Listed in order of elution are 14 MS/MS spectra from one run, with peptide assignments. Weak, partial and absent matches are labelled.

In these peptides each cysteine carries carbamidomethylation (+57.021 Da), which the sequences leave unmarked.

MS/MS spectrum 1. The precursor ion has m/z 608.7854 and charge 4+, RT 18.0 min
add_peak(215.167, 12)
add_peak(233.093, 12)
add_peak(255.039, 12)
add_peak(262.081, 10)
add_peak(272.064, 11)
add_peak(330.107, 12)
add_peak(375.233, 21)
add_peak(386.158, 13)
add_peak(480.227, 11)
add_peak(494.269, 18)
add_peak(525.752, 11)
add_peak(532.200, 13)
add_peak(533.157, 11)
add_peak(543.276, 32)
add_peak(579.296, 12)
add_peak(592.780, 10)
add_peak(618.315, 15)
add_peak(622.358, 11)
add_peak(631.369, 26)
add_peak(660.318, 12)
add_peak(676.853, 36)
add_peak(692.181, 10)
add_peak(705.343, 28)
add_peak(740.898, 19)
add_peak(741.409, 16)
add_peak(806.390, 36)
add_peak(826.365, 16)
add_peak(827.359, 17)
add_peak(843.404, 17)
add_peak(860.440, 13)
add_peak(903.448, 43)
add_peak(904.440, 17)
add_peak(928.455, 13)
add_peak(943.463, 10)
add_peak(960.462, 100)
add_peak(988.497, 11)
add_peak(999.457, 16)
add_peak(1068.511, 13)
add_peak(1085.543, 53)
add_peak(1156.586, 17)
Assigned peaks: [(1085.543, "y9"), (676.853, "y12^2+"), (543.276, "y9^2+"), (631.369, "y5"), (740.898, "y13^2+"), (494.269, "y13^3+"), (843.404, "y7-17"), (1156.586, "y10"), (860.440, "y7"), (532.200, "b8-17^2+"), (1068.511, "y9-17"), (988.497, "y8"), (272.064, "b2-18"), (262.081, "a2"), (692.181, "b5-18")]
Matches:
1. ECMECLEKPVAPQNDKNEIK (90%)

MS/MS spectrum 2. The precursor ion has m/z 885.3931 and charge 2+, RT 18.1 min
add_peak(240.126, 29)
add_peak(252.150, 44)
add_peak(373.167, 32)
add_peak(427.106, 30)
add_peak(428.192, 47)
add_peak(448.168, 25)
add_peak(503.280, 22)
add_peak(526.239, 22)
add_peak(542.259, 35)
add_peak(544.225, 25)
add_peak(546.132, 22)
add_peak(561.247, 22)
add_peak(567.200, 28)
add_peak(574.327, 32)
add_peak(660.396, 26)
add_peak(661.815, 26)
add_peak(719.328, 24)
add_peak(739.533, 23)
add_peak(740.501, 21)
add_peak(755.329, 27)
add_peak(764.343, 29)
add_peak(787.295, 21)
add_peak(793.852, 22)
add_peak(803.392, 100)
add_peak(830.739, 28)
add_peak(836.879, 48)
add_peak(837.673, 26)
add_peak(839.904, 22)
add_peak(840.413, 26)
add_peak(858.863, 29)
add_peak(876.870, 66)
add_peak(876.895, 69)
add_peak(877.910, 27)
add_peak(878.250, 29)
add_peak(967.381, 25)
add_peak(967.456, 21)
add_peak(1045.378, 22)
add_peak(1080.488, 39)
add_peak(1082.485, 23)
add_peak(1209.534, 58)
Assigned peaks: [(803.392, "y7"), (876.895, "precursor-17^2+"), (1209.534, "y10"), (1080.488, "y9"), (373.167, "SGDI internal"), (574.327, "y5"), (661.815, "y11^2+"), (967.381, "b9"), (448.168, "b5"), (719.328, "y12^2+"), (503.280, "y4"), (561.247, "b6"), (787.295, "b8-17")]
Matches:
1. TSSGDIENYNDATQVR (90%)

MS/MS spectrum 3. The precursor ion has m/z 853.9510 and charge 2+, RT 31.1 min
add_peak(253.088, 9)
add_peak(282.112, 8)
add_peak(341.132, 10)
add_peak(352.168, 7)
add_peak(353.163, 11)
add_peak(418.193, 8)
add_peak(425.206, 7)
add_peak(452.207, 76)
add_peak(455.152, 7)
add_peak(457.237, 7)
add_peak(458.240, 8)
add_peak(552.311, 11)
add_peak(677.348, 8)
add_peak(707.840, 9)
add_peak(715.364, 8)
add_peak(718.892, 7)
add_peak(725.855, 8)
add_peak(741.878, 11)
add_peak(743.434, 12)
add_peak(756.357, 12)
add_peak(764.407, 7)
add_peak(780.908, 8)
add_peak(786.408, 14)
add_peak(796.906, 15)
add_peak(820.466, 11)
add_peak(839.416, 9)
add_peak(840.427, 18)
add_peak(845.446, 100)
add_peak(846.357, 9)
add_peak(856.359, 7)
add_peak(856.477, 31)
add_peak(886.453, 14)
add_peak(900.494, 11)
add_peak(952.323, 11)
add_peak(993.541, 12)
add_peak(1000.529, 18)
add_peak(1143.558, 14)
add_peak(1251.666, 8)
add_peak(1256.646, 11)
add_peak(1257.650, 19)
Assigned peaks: [(845.446, "precursor-17^2+"), (1000.529, "y10"), (786.408, "y8"), (552.311, "b6-18"), (715.364, "y7"), (457.237, "b5")]
Matches:
1. QSGAIIHTIALGPSADR (90%)

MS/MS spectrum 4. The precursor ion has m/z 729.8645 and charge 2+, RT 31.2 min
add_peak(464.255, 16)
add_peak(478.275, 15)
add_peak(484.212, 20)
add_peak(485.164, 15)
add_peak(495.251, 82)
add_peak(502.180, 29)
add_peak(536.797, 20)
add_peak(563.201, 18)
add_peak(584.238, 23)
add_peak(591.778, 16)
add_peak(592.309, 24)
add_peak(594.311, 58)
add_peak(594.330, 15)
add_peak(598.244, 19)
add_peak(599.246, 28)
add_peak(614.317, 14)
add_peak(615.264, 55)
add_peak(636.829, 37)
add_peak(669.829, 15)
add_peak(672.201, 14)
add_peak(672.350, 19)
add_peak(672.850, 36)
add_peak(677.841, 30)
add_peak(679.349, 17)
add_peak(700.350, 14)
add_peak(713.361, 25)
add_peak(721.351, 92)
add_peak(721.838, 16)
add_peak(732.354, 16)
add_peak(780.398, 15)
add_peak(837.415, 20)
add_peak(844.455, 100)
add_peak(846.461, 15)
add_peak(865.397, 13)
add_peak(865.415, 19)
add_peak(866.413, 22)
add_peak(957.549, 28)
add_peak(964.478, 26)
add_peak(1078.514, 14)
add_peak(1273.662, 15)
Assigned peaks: [(844.455, "y7"), (721.351, "precursor-17^2+"), (495.251, "y4"), (615.264, "b6"), (636.829, "y11^2+"), (502.180, "b5"), (957.549, "y8"), (964.478, "b9"), (713.361, "y6-18"), (837.415, "a8"), (672.350, "y12^2+"), (598.244, "b6-17"), (865.415, "b8"), (464.255, "IHVN internal"), (478.275, "NLIH internal"), (594.330, "y5"), (485.164, "b5-17"), (1078.514, "b10")]
Matches:
1. DASNNLIHVNFSK (99%)

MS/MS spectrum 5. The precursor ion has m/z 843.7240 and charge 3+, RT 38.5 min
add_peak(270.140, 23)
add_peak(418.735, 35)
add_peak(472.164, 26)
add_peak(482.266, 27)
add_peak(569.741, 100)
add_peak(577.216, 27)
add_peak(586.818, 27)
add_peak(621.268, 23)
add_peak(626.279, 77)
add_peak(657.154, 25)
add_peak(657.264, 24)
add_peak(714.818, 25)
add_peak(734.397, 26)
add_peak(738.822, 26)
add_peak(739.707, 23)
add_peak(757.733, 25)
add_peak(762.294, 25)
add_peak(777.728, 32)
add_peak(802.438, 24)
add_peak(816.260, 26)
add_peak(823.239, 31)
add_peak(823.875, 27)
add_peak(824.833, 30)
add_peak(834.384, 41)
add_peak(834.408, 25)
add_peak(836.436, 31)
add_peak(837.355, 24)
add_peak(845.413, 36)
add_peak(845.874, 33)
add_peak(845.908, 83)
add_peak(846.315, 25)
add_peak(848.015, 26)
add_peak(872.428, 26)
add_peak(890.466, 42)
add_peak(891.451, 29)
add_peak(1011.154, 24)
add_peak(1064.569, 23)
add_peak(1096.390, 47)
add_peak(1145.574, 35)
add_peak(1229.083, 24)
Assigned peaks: [(569.741, "b10^2+"), (626.279, "b11^2+"), (890.466, "y8")]
Matches:
1. ADFSHNHISEICDLSAYHALTK (60%)
2. other (40%)

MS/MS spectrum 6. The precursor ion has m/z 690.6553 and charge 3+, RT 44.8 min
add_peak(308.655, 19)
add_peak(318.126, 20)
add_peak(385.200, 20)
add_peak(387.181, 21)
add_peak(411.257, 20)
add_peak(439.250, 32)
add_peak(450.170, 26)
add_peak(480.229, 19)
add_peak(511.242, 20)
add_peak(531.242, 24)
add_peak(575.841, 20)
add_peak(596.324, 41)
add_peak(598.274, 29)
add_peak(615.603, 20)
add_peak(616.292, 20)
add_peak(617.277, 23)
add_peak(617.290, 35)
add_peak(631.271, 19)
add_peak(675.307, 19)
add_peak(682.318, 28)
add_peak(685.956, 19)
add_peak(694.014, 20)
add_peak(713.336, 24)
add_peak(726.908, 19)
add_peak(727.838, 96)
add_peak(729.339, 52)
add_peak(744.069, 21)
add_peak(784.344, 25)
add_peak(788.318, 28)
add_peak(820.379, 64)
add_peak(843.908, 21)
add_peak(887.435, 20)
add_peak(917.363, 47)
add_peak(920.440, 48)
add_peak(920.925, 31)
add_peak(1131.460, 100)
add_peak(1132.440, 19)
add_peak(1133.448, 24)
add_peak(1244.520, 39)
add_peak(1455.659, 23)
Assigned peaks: [(1131.460, "y9"), (727.838, "y12^2+"), (820.379, "y14^2+"), (920.440, "y16^2+"), (917.363, "y7"), (1244.520, "y10"), (439.250, "PLID internal"), (598.274, "b6-18"), (788.318, "y6"), (450.170, "y7-18^2+"), (713.336, "b7"), (318.126, "b3"), (616.292, "b6")]
Matches:
1. TESLGQPLIDVEDEEMHK (90%)

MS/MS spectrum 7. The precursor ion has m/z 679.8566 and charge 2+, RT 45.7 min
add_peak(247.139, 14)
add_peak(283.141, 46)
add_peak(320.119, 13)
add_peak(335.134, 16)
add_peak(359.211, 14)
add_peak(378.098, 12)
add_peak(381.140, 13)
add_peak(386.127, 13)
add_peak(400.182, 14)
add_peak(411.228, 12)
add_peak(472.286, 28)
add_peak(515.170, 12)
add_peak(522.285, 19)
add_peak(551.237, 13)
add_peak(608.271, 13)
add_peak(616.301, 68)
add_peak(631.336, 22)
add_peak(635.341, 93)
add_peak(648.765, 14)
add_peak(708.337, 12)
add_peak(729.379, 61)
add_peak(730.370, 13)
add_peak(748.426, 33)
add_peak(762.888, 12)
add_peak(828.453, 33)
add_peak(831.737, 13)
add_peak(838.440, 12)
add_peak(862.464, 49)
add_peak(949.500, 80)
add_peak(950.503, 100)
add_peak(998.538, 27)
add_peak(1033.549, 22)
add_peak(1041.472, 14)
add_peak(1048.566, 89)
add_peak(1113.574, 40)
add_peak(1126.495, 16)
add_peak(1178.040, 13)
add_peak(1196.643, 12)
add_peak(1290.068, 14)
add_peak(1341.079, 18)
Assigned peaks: [(635.341, "y5"), (1048.566, "y9"), (949.500, "y8"), (862.464, "y7"), (283.141, "a2"), (748.426, "y6"), (472.286, "y4")]
Matches:
1. YFVSNIYLSPR (99%)

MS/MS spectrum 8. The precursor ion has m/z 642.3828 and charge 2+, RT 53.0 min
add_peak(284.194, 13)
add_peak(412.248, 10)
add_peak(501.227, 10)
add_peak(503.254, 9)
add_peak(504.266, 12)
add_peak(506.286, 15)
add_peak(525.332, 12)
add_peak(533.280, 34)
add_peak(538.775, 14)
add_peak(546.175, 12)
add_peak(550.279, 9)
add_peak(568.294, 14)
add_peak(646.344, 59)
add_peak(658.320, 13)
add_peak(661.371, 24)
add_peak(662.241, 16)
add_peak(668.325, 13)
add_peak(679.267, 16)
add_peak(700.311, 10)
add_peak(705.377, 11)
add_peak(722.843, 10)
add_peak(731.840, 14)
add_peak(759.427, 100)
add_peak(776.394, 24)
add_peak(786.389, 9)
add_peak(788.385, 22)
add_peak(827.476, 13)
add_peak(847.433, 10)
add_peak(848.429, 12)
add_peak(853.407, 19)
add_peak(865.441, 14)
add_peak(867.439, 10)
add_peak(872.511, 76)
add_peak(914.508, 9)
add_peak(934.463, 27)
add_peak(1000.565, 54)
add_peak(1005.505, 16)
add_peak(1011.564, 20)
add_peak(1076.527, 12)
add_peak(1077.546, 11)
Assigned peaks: [(759.427, "y7"), (872.511, "y8"), (646.344, "y6"), (1000.565, "y9"), (284.194, "b3"), (525.332, "b5"), (412.248, "b4")]
Matches:
1. VALQLLETAVAR (90%)
Probably mixed in: YSNDGAALAELEEQAASADKPNFR, 4+, precursor 642.55. Ions: y4 533.280, y5 661.371, y6 776.394, y7 847.433, y8 934.463, y9 1005.505

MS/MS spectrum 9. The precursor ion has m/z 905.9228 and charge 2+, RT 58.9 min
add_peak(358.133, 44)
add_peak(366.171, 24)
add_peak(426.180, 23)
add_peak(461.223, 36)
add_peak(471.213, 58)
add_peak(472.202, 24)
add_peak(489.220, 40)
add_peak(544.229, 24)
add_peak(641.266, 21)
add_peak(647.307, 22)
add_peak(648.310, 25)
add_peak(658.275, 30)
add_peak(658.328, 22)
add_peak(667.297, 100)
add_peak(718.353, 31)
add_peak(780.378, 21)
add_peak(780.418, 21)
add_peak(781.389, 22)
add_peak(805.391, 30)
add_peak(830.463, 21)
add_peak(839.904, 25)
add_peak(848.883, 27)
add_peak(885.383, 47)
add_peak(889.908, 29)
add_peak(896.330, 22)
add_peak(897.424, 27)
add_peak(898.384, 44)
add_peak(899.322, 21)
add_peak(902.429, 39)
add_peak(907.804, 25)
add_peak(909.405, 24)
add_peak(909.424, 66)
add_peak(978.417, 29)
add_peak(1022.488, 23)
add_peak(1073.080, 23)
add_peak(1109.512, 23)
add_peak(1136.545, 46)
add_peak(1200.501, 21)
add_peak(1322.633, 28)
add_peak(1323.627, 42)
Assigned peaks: [(667.297, "y6"), (909.424, "y8"), (471.213, "b5-18"), (1136.545, "y10"), (358.133, "b4-18"), (1323.627, "y11 M+1"), (489.220, "b5"), (902.429, "b8"), (718.353, "y12^2+"), (658.275, "b6-17"), (805.391, "y14^2+"), (1322.633, "y11"), (897.424, "precursor-17^2+"), (839.904, "y15-18^2+"), (472.202, "b5-17"), (780.378, "y7")]
Matches:
1. NSSSIWNLELSGNDFK (90%)

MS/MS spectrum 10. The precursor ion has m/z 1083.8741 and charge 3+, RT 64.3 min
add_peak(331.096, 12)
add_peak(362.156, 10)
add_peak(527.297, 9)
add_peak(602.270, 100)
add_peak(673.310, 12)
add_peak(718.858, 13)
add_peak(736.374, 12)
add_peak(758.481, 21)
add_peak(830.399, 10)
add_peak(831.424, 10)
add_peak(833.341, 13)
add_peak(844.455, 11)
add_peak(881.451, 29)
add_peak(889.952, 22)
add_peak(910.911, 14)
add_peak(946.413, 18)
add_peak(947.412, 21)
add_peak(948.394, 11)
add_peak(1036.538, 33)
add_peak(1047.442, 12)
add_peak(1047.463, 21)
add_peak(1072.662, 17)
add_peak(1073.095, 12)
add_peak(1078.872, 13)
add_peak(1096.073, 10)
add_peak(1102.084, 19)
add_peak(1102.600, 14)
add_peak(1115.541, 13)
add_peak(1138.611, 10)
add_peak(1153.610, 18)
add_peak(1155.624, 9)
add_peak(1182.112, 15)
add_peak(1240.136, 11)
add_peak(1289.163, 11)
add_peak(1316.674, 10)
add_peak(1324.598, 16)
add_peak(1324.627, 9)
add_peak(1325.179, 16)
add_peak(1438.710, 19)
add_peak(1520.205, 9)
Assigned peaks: [(602.270, "y5"), (1036.538, "b18-18^2+"), (881.451, "b15-17^2+"), (889.952, "b15^2+"), (947.412, "y9 M+1"), (1047.463, "y10"), (758.481, "b6"), (1102.084, "b19^2+"), (946.413, "y9"), (736.374, "y14^2+"), (673.310, "y6"), (1289.163, "b23^2+"), (830.399, "y16^2+"), (1324.627, "y24^2+")]
Matches:
1. LVYLLRPPVESYCSTPTLLTGDTAPEDNK (90%)

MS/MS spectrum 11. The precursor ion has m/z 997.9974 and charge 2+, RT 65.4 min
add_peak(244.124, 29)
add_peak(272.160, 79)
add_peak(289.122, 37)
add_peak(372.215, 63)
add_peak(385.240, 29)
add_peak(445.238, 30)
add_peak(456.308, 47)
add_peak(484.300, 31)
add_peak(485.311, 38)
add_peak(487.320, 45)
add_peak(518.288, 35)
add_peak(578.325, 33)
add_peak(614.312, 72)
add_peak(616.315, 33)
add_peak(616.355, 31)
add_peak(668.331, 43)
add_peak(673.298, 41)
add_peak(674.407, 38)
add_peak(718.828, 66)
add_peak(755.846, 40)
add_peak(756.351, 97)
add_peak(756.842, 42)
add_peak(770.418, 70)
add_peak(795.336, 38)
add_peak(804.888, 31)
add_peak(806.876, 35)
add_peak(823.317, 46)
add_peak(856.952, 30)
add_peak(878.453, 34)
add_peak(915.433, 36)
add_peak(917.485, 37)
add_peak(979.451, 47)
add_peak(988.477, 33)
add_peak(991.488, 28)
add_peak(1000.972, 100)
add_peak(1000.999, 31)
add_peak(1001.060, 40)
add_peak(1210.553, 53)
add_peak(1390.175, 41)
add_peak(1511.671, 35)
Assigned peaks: [(770.418, "b6-17"), (979.451, "y8")]
Matches:
1. LLWFLNSAASDYPQQNK (60%)
2. other (40%)

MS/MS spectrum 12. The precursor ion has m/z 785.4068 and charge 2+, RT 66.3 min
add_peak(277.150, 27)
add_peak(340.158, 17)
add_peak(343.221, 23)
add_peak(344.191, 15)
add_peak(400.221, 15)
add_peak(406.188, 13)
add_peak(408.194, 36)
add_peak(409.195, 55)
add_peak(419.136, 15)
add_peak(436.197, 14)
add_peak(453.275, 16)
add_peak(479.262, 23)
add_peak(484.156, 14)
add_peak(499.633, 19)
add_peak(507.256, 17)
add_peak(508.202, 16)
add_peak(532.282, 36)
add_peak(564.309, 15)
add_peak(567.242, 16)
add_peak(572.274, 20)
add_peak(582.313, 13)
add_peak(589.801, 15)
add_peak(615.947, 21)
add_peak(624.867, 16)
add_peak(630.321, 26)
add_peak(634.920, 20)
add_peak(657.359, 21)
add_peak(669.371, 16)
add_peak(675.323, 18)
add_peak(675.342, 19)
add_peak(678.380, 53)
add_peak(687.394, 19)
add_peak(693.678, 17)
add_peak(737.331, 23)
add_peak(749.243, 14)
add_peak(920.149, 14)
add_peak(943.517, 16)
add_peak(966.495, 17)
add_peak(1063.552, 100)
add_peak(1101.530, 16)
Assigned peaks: [(1063.552, "y10"), (408.194, "b3"), (532.282, "y10^2+"), (277.150, "b2"), (479.262, "a4"), (572.274, "PAFQGA internal"), (675.342, "b6"), (507.256, "b4"), (966.495, "y9")]
Matches:
1. YLMVPAFQGALTMK (90%)

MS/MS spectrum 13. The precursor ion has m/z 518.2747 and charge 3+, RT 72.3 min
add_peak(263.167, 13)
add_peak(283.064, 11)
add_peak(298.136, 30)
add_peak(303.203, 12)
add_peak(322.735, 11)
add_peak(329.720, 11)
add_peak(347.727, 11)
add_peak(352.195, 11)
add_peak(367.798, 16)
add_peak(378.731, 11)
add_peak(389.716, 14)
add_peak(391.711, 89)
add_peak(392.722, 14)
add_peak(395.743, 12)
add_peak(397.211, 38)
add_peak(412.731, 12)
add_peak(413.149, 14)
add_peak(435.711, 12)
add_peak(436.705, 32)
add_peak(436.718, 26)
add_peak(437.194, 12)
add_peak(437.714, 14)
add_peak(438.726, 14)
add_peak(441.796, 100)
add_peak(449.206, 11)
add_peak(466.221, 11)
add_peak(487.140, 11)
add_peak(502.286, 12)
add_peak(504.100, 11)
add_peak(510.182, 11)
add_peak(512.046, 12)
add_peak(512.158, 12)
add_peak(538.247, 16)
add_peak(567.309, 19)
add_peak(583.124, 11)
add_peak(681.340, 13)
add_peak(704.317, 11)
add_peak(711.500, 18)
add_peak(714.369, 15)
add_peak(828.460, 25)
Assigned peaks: [(567.309, "y5"), (538.247, "b5-18"), (714.369, "y6"), (303.203, "y3")]
Matches:
1. ELSPEAVLFTYVGK (60%)
2. other (40%)

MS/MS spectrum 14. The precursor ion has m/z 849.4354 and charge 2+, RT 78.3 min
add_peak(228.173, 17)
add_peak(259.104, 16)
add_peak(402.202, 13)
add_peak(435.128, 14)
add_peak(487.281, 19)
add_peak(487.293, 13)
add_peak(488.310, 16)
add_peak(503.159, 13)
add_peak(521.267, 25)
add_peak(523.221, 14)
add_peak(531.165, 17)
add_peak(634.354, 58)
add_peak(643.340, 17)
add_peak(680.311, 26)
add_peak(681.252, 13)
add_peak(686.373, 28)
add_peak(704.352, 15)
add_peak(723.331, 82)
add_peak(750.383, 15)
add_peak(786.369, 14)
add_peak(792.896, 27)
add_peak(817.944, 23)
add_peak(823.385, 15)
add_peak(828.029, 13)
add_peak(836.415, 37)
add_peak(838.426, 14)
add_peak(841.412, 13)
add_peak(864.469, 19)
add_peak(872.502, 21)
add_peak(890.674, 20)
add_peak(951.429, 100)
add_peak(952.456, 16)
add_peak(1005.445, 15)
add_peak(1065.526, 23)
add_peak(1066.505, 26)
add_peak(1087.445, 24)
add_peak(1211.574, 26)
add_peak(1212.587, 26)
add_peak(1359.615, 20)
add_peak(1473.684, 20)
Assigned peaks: [(951.429, "y8"), (723.331, "y6"), (634.354, "b5"), (836.415, "y7"), (792.896, "y13^2+"), (1212.587, "y10 M+1"), (1211.574, "y10"), (487.293, "b4")]
Matches:
1. ILLM[Oxidation]FLDICSELSK (90%)

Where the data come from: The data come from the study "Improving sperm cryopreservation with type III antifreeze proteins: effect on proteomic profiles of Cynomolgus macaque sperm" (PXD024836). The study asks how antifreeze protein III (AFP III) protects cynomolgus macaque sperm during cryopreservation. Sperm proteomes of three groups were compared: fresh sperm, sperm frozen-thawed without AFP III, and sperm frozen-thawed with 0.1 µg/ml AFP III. Sample conditions: organism: Macaca fascicularis; material: sperm. Proteins were proteolysed with trypsin. MS used: timsTOF Pro.